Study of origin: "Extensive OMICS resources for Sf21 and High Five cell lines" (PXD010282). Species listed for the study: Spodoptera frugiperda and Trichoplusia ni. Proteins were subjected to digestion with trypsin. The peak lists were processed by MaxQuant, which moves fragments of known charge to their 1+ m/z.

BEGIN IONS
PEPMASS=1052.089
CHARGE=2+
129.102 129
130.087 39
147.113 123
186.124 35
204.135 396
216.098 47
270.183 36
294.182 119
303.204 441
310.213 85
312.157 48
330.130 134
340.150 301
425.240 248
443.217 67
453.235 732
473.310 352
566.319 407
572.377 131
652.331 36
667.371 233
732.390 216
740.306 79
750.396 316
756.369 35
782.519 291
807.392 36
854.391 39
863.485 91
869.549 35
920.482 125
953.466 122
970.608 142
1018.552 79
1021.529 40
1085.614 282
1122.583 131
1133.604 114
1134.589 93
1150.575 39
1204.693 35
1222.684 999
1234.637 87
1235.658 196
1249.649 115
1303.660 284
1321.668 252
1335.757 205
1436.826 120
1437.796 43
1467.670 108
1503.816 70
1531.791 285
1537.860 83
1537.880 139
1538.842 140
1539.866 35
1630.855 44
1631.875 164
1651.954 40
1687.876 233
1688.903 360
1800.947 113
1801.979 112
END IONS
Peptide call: [Gln->pyro-Glu]-QEVLLTTIHDTSPLVGIVGK
ID confidence: very strong
Alternatives: none
Chemical formula: C95H159N23O30; Calculated monoisotopic mass: 2102.1623 Da; Matched intensity: 74%; Cleavages seen: 16 of 19; Residues the ladder does not order: Q1-V3, P13-L14
Labelled peaks: {"147.113": "y1", "204.135": "y2", "303.204": "y3", "473.310": "y5", "572.377": "y6", "782.519": "y8", "869.549": "y9", "970.608": "y10", "1085.614": "y11", "1222.684": "y12", "1335.757": "y13", "1436.826": "y14", "1537.860": "y15", "340.150": "b3", "453.235": "b4", "566.319": "b5", "667.371": "b6", "1018.552": "b9", "1133.604": "b10", "1234.637": "b11", "1321.668": "b12", "1531.791": "b14", "1630.855": "b15", "1687.876": "b16", "1800.947": "b17", "129.102": "y1-H2O", "130.087": "y1-NH3", "186.124": "y2-H2O", "750.396": "b7-H2O", "863.485": "b8-H2O", "1303.660": "b12-H2O", "652.331": "b12-H2O^2", "312.157": "a3", "425.240": "a4", "1503.816": "a14", "270.183": "int. LVG", "310.213": "int. PLV"}